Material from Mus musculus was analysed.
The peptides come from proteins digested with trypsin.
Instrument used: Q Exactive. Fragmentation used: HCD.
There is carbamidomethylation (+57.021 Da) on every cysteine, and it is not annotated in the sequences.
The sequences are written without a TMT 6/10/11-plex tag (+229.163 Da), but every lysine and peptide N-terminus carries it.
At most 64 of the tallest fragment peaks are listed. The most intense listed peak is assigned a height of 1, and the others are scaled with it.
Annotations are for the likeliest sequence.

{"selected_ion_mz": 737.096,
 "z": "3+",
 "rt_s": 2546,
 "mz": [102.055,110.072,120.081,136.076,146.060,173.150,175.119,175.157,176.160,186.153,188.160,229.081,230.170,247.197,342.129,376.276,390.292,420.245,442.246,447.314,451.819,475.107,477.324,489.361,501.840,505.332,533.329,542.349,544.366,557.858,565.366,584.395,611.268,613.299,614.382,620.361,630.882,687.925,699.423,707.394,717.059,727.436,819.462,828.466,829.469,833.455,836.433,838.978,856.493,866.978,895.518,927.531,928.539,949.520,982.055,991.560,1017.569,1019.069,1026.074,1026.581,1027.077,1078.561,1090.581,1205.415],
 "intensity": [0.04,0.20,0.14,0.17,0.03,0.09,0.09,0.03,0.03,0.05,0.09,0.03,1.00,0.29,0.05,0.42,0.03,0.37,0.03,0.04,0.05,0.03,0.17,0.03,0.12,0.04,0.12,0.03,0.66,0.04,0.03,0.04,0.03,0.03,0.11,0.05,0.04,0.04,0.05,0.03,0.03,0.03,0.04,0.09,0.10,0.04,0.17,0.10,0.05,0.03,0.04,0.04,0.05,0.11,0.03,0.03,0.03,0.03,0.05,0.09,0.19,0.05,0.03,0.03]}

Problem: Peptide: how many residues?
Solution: Peptide length = 13 residues.

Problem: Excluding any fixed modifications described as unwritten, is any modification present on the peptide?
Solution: Yes, this peptide has oxidation to kynurenine on W1.

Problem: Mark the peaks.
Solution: y1 (376.276) | y2 (447.314) | y3 (544.366) | y5^2 (501.840) | y7^2 (630.882) | y11^2 (838.978) | y12^2 (895.518) | b1 (420.245) | b2 (533.329) | b3 (620.361) | b4 (707.394) | b5 (836.433) | b6 (949.520) | b7 (1078.561) | b10^2 (833.455) | a2 (505.332) | imm. E (102.055) | tag ion (230.170)

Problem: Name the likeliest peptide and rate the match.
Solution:
* W[Trp->Kynurenin]LSSEIEETKPAK: 0.90